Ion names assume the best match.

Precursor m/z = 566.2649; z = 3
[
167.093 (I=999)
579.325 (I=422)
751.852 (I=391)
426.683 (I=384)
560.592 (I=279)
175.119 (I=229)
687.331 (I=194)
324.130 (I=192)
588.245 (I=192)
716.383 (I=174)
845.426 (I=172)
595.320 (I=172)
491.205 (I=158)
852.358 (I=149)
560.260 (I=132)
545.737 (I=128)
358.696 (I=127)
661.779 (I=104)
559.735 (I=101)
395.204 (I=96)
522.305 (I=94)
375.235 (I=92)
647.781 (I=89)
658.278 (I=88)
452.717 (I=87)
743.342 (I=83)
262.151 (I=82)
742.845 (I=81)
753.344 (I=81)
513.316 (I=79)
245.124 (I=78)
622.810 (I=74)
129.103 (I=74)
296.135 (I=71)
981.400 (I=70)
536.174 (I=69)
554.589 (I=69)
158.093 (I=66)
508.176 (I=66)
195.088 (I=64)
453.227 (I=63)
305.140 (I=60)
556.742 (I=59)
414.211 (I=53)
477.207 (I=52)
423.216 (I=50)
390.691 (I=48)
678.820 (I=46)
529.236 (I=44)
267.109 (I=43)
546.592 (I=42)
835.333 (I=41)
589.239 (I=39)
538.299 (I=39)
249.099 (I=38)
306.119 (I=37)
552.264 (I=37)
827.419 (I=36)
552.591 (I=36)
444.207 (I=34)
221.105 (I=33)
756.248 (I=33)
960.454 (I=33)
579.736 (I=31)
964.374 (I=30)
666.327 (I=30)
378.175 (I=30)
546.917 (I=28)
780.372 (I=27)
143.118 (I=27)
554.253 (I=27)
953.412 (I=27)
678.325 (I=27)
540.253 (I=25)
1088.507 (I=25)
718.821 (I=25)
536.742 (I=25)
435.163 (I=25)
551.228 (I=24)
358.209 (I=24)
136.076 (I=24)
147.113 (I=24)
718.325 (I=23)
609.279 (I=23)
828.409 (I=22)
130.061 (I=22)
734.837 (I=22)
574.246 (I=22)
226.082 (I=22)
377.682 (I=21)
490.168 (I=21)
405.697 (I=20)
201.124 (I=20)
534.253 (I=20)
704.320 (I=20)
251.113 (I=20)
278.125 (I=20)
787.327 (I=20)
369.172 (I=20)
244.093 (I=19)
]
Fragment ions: 158.093 -> y1-NH3, 167.093 -> a1, 175.119 -> y1, 195.088 -> b1, 201.124 -> internal IS, 244.093 -> internal QD, 245.124 -> y2-NH3, 249.099 -> internal EH-H2O, 262.151 -> y2, 267.109 -> internal EH, 296.135 -> a2, 305.140 -> b4(2+), 306.119 -> b2-H2O, 324.130 -> b2, 358.209 -> y3-NH3, 358.696 -> y6(2+), 369.172 -> b5(2+), 375.235 -> y3, 414.211 -> y7-H2O(2+), 423.216 -> y7(2+), 426.683 -> b6(2+), 435.163 -> b3-H2O, 491.205 -> b7(2+), 522.305 -> y4, 529.236 -> internal ERQD, 559.735 -> b8(2+), 560.260 -> precursor-H2O(3+), 560.592 -> precursor-NH3(3+), 579.325 -> y5, 579.736 -> b9-NH3(2+), 588.245 -> b9(2+), 609.279 -> b4, 622.810 -> y10(2+), 661.779 -> b10(2+), 678.325 -> y11-H2O(2+), 678.820 -> y11-NH3(2+), 687.331 -> y11(2+), 716.383 -> y6, 718.325 -> b11(2+), 718.821 -> b11(2+) M+1, 742.845 -> y12-H2O(2+), 743.342 -> y12-NH3(2+), 751.852 -> y12(2+), 827.419 -> y7-H2O, 835.333 -> b6-NH3, 845.426 -> y7, 852.358 -> b6, 953.412 -> a7, 960.454 -> y8, 964.374 -> b7-NH3, 981.400 -> b7, 1088.507 -> y9
Interpretation: [+57.0215]-HEERQDEHGFISR, low or H[+57.0215]EERQDEHGFISR, very low
The fragments leave the site open.
Protein match: Alpha-crystallin B chain (CRYAB, P02511)

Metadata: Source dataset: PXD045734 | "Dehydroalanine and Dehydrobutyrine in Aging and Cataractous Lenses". This sample is of Homo sapiens origin. Sample details: material: lens fiber cells; extract: urea-insoluble fraction. The proteins had been digested by trypsin. Instrument: Q Exactive (fragmentation by HCD).